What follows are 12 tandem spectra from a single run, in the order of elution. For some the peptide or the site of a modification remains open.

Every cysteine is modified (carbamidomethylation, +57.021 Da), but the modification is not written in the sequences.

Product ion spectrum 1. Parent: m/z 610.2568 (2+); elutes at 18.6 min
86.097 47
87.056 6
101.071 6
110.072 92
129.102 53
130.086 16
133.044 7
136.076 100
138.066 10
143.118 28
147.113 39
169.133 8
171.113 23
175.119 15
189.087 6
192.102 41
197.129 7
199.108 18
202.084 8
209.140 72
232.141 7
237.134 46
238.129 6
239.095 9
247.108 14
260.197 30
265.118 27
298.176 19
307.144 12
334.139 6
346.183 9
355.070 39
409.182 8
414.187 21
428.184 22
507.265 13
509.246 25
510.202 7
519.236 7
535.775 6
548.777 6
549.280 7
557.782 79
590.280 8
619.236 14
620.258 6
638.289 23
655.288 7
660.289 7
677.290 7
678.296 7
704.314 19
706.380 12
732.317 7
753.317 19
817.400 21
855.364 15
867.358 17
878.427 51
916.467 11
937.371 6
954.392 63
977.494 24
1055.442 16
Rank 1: YTSNDEYNGR with an M+1 precursor
Confidence: confident, 99%
Other contenders: none found
Ions assigned: y(1) 175.119; y(2) 232.141; y(3) 346.183; y(4) 509.246; y(5) 638.289; y(6) 753.317; y(7) 867.358; y(8) 954.392; y(9) 1055.442; b(2) 265.118; y(8)-NH3 937.371; b(2)-H2O 247.108; b(3)-H2O 334.139; imm(N) 87.056; imm(Y) 136.076

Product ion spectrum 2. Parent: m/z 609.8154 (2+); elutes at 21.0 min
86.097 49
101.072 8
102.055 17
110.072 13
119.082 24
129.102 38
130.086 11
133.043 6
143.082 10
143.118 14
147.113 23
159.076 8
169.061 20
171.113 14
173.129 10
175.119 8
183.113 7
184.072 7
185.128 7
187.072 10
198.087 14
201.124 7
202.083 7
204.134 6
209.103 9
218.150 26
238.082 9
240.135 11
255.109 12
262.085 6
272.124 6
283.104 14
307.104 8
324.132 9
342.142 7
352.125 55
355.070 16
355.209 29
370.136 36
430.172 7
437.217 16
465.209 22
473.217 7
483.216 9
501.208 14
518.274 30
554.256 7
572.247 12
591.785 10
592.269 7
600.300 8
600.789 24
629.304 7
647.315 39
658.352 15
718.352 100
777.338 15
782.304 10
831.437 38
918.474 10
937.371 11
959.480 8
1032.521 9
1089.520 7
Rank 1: KEEATPADLSR with an M+2 precursor
Confidence: tentative, 55%
Other contenders: something else (tentative, 45%)
Ions assigned: y(1) 175.119; y(6) 658.352; y(9) 959.480; b(2)-H2O 240.135; p-NH3++ 600.300; imm(L/I) 86.097; imm(E) 102.055

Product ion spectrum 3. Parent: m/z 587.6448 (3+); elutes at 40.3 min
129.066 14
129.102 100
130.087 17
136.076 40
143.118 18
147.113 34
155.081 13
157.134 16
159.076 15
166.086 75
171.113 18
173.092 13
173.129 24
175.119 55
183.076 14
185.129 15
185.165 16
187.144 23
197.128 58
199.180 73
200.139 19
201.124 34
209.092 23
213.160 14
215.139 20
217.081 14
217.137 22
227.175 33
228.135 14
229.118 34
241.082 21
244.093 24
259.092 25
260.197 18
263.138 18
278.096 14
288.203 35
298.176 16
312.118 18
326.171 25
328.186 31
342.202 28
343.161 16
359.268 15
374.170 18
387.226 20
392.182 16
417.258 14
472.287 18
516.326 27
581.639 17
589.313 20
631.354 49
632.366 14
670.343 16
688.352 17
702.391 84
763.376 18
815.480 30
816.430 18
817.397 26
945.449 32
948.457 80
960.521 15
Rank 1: KSEEITEQLADVNKR with an M+1 precursor
Confidence: confident, 99%
Other contenders: none found
Ions assigned: y(1) 175.119; y(3) 417.258; y(4) 516.326; y(5) 631.354; y(6) 702.391; y(7) 815.480; b(3)++ 173.092; b(6) 688.352; b(7) 817.397; b(8) 945.449; b(6)-H2O 670.343; p-NH3+++ 581.639

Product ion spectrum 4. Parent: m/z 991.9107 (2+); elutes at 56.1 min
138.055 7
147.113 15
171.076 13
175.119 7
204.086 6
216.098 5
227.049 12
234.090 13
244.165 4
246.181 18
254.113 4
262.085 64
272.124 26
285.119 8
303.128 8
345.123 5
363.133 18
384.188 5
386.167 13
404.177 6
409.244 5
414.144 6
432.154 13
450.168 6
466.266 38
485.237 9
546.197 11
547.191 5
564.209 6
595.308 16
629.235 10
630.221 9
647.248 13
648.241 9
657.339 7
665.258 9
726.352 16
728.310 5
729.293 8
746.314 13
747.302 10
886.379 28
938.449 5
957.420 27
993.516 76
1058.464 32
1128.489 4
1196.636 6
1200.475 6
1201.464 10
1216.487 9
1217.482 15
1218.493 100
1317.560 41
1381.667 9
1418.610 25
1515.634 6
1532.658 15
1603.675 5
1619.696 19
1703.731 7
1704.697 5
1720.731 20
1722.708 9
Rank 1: TCTSNTVCTACMEGYVK with an M+1 precursor
Confidence: confident, 99%
Other contenders: none found
Ions assigned: y(1) 147.113; y(2) 246.181; y(3) 409.244; y(4) 466.266; y(5) 595.308; y(6) 726.352; y(7) 886.379; y(8) 957.420; y(9) 1058.464; y(10) 1218.493; y(11) 1317.560; y(12) 1418.610; y(13) 1532.658; y(14) 1619.696; y(15) 1720.731; b(2) 262.085; b(3) 363.133; b(4) 450.168; b(5) 564.209; b(6) 665.258; y(10)-H2O 1200.475; y(10)-NH3 1201.464; y(13)-NH3 1515.634; b(3)-H2O 345.123; b(4)-H2O 432.154; b(5)-H2O 546.197; b(6)-H2O 647.248; b(7)-H2O 746.314; b(7)-NH3 747.302; a(2) 234.090; int NT 216.098; int TSN-H2O 285.119; int TSN 303.128; int TSNT 404.177

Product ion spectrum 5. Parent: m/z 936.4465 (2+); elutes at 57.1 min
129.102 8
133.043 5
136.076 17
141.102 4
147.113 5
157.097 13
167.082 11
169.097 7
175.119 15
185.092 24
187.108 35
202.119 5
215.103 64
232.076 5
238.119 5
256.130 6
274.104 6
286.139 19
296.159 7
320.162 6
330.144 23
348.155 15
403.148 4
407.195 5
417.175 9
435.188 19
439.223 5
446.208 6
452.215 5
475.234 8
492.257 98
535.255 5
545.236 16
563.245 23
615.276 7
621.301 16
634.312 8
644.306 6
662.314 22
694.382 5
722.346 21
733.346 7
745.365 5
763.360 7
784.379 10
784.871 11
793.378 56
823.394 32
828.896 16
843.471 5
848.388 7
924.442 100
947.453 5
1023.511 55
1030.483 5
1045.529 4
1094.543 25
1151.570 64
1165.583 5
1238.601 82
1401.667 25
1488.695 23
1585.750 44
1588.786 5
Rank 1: DVAPSYSGAVTTTEPGYR with an M+1 precursor
Confidence: confident, 99%
Other contenders: none found
Ions assigned: y(1) 175.119; y(4) 492.257; y(5) 621.301; y(6) 722.346; y(7) 823.394; y(8) 924.442; y(9) 1023.511; y(10) 1094.543; y(11) 1151.570; y(12) 1238.601; y(13) 1401.667; y(14) 1488.695; y(15) 1585.750; y(15)++ 793.378; y(16)++ 828.896; b(2) 215.103; b(3) 286.139; b(10) 947.453; y(4)-NH3 475.234; y(15)-H2O++ 784.379; y(15)-NH3++ 784.871; b(5)-H2O 452.215; b(6)-H2O 615.276; b(11)-H2O 1030.483; a(2) 187.108; int AP-CO 141.102; int PS-CO 157.097; int PS-H2O 167.082; int AP 169.097; int PS 185.092; int APS-H2O 238.119; int APS 256.130; int PSY-H2O 330.144; int PSY 348.155; int PSYS 435.188; int PSYSGA 563.245; imm(Y) 136.076

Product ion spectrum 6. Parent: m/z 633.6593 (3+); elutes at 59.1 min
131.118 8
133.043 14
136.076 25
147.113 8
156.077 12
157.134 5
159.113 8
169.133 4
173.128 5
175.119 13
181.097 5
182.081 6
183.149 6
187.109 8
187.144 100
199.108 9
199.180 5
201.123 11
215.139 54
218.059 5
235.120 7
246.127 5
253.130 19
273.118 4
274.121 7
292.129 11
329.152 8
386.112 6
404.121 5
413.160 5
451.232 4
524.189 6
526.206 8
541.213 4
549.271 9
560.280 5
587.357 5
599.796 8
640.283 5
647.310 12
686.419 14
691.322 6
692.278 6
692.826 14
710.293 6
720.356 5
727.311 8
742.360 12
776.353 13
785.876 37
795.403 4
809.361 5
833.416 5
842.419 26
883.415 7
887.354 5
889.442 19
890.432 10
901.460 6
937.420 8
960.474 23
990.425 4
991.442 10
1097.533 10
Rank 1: TLISVADTHALESGQAER with an M+1 precursor
Confidence: confident, 99%
Other contenders: none found
Ions assigned: y(1) 175.119; y(5) 560.280; y(6) 647.310; y(7) 776.353; y(8) 889.442; y(9) 960.474; y(10) 1097.533; y(10)++ 549.271; y(11)++ 599.796; y(13)++ 692.826; y(14)++ 742.360; y(15)++ 785.876; y(16)++ 842.419; b(2) 215.139; y(16)-H2O++ 833.416; a(2) 187.144; int SV-CO 159.113; int IS-CO 173.128; int SV 187.109; int IS 201.123; int SGQ 273.118; int HALE 451.232

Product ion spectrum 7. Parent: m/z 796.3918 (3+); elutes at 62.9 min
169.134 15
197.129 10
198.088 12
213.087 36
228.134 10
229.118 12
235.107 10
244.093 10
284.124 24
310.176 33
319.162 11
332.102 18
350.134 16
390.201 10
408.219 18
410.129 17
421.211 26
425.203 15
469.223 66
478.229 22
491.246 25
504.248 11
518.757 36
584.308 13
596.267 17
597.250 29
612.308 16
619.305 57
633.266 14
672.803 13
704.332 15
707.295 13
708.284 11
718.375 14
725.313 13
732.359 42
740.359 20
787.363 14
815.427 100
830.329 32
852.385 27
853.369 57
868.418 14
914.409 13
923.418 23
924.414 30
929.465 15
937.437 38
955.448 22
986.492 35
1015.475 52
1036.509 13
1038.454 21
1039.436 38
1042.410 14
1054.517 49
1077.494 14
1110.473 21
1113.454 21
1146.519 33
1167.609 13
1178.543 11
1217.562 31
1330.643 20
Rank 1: IPGDSAAQQSVLACGNPVGATAGDK with an M+3 precursor
Confidence: confident, 99%
Other contenders: none found
Ions assigned: y(3) 319.162; y(4) 390.201; y(5) 491.246; y(7) 619.305; y(8) 718.375; y(9) 815.427; y(9)++ 408.219; y(10) 929.465; y(11) 986.492; y(12) 1146.519; y(13) 1217.562; y(14) 1330.643; b(7) 612.308; b(8) 740.359; b(9) 868.418; b(10) 955.448; b(11) 1054.517; b(12) 1167.609; b(10)-H2O 937.437; b(11)-H2O 1036.509; a(7) 584.308; int VGA 228.134; int AGD 244.093; int CGN 332.102

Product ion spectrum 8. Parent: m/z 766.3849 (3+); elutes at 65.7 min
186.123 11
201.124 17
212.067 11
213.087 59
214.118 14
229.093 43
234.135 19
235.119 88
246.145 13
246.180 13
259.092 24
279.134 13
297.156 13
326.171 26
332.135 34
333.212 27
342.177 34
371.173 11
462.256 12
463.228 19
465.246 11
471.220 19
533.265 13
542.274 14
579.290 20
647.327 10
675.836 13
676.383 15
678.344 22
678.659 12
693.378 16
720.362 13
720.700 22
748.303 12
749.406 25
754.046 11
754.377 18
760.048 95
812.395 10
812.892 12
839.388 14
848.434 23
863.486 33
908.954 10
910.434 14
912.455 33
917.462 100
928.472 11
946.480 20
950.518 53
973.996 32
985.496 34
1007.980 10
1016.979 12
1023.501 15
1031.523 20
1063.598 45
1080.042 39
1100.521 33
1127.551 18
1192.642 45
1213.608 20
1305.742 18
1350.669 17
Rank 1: HPDIPICIHLDHGDTLESVK with an M+1 precursor
Confidence: confident, 99%
Other contenders: none found
Ions assigned: y(2) 246.180; y(3) 333.212; y(4) 462.256; y(6) 676.383; y(8) 848.434; y(9) 985.496; y(10) 1100.521; y(11) 1213.608; y(12) 1350.669; y(12)++ 675.836; y(14)++ 812.395; y(16)++ 917.462; y(17)++ 973.996; y(18)++ 1031.523; y(19)++ 1080.042; y(19)+++ 720.362; b(2) 235.119; b(4) 463.228; b(8) 946.480; b(9)++ 542.274; b(3)-H2O 332.135; b(8)-H2O 928.472; b(9)-H2O++ 533.265; b(11)-H2O++ 647.327; b(16)-H2O++ 908.954; b(18)-H2O++ 1016.979; p-H2O+++ 760.048; int PD 213.087; int PDI 326.171; int PIC 371.173; y(19)+++ isotope 720.700; y(14)++ isotope 812.892

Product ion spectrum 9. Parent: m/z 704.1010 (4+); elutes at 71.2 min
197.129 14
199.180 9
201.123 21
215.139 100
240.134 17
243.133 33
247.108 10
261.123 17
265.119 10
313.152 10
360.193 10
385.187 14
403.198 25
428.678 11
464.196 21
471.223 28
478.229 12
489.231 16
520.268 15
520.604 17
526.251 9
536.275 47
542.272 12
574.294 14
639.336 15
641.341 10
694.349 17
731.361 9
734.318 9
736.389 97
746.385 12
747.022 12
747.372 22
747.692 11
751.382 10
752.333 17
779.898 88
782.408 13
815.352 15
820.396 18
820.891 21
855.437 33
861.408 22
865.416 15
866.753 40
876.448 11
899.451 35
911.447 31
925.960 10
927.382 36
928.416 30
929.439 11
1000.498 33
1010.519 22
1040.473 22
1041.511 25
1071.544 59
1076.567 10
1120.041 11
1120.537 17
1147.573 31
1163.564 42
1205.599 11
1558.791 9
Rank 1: LTPYVHDDEALPSQVHVETIETYR with an M+1 precursor
Confidence: fairly confident, 90%
Other contenders: none found
Ions assigned: y(6) 782.408; y(7) 911.447; y(8) 1010.519; y(9) 1147.573; y(9)++ 574.294; y(12)++ 731.361; y(13) 1558.791; y(13)++ 779.898; y(13)+++ 520.268; y(19)++ 1120.041; y(19)+++ 747.022; y(22)+++ 866.753; b(2) 215.139; b(8)++ 471.223; b(2)-H2O 197.129; int PSQ 313.152; int PYV 360.193; y(13)+++ isotope 520.604; y(19)++ isotope 1120.537

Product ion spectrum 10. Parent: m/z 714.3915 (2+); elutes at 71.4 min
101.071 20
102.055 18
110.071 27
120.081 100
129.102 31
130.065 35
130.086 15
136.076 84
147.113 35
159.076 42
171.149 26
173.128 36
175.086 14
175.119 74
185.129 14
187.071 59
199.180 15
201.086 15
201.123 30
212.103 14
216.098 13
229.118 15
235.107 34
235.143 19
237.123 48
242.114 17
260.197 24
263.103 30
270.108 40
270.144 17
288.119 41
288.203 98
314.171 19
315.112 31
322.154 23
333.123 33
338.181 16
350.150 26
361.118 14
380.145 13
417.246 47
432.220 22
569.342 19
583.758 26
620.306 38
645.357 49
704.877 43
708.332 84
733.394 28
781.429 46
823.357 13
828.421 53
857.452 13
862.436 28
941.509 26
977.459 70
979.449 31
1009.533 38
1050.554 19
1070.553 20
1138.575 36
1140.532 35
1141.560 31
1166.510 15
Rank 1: RGELLPDLDEIR with an M+2 precursor
Confidence: leaning, 80%
Other contenders: something else (doubtful, 20%)
Ions assigned: y(1) 175.119; y(2) 288.203; y(3) 417.246; y(5) 645.357; b(5) 569.342; b(7) 781.429; b(9) 1009.533; b(10) 1138.575; p-NH3++ 704.877; imm(E) 102.055

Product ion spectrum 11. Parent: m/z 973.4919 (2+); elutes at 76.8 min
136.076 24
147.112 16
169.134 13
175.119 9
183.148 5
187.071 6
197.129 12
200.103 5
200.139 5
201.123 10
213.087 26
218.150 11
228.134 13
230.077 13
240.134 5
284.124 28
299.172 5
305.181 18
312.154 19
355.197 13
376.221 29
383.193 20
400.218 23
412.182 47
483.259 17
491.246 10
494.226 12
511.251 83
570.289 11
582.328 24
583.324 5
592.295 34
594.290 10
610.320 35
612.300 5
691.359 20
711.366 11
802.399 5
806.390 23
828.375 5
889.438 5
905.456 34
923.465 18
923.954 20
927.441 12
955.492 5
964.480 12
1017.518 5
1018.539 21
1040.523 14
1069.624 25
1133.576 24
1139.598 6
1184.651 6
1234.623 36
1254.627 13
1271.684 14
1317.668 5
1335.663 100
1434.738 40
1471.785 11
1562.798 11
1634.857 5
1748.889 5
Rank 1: VPDAQVTTDIVDVTDASAK with an M+1 precursor
Confidence: confident, 99%
Other contenders: none found
Ions assigned: y(1) 147.112; y(2) 218.150; y(3) 305.181; y(4) 376.221; y(5) 491.246; y(6) 592.295; y(7) 691.359; y(8) 806.390; y(9) 905.456; y(10) 1018.539; y(11) 1133.576; y(12) 1234.623; y(13) 1335.663; y(14) 1434.738; y(15) 1562.798; y(18)++ 923.465; b(2) 197.129; b(3) 312.154; b(4) 383.193; b(5) 511.251; b(6) 610.320; b(7) 711.366; b(9) 927.441; b(10) 1040.523; b(11) 1139.598; b(12) 1254.627; y(2)-H2O 200.139; y(2)-NH3 201.123; y(13)-H2O 1317.668; b(5)-NH3 494.226; a(2) 169.134; a(4) 355.197; a(5) 483.259; a(6) 582.328; p-NH3++ 964.480; int DA 187.071; int AQ 200.103; int PD 213.087; int QV 228.134; int PDA 284.124; int AQV 299.172; int AQVT 400.218; int PDAQ 412.182; int PDAQVT 612.300

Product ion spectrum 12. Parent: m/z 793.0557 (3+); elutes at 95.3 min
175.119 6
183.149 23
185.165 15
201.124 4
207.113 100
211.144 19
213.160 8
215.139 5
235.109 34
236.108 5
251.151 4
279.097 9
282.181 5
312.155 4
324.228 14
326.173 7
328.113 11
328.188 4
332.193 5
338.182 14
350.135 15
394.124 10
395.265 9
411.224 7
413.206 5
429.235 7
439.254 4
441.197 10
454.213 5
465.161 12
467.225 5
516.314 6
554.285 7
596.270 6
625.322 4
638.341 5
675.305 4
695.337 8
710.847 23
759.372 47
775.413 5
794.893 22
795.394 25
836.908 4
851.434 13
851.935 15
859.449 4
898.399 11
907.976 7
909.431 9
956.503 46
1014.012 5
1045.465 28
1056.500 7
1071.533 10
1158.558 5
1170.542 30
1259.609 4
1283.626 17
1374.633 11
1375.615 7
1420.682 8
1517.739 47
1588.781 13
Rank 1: AYDDPIIAPHINFDVVEEYR with an M+1 precursor
Confidence: confident, 99%
Other contenders: none found
Ions assigned: y(1) 175.119; y(2) 338.182; y(3) 467.225; y(4) 596.270; y(5) 695.337; y(7) 909.431; y(8) 1056.500; y(9) 1170.542; y(10) 1283.626; y(11) 1420.682; y(11)++ 710.847; y(12) 1517.739; y(12)++ 759.372; y(13) 1588.781; y(13)++ 794.893; y(14)++ 851.434; y(15)++ 907.976; y(16)++ 956.503; y(17)++ 1014.012; y(18)++ 1071.533; b(2) 235.109; b(3) 350.135; b(4) 465.161; b(6) 675.305; a(2) 207.113; int PI-CO 183.149; int PI 211.144; int HI 251.151; int YD 279.097; int IAP 282.181; int PII 324.228; int DPI 326.173; int DDP 328.113; int VVE 328.188; int YDD 394.124; int PIIA 395.265; int DPII 439.254; int DDPI 441.197; y(13)++ isotope 795.394; y(14)++ isotope 851.935

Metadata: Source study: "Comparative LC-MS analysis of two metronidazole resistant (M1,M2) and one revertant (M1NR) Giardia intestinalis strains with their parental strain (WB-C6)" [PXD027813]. The sample analysed here came from Giardia lamblia ATCC 50803. Trophozoites grown to 80% confluence in TYI-S-33, PBS-washed pellets lysed in octyl glucopyranoside/6 M urea, reduced, alkylated, on-filter trypsin digest; label-free 150 min C18 reversed-phase gradient on Q Exactive Plus Orbitrap. Sample conditions: material: trophozoite cells; medium: TYI-S-33; strain: WB-C6; genotype: parental, metronidazole sensitive. Enzymatic digestion was performed using trypsin. The instrument in this experiment was Q Exactive Plus; ions were fragmented by HCD.